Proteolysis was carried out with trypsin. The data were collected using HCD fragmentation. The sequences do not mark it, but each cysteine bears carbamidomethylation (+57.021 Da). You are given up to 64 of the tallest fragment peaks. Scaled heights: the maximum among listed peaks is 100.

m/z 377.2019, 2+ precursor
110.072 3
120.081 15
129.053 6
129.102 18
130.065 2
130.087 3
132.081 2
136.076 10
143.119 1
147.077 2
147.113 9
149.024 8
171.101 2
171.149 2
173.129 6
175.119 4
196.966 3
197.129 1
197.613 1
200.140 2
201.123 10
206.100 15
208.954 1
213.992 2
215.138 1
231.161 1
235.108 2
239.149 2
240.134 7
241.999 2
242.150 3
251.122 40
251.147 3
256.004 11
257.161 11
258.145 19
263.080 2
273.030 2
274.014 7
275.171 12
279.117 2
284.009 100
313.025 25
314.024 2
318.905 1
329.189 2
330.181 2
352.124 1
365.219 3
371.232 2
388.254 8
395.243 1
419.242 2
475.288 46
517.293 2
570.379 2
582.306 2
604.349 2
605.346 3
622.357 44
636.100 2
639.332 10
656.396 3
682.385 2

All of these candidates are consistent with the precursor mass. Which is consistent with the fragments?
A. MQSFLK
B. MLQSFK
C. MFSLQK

C, MFSLQK. b and y ions with a match: 2 for A, 2 for B and 6 for C.

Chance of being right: 0.99
Fragment ions: y1 at 147.113 | y2 at 275.171 | y3 at 388.254 | y4 at 475.288 | y5 at 622.357 | b2 at 279.117 | y1-H2O at 129.102 | y1-NH3 at 130.087 | y2-H2O at 257.161 | y2-NH3 at 258.145 | y3-NH3 at 371.232 | y5-H2O at 604.349 | a2 at 251.122 | imm F at 120.081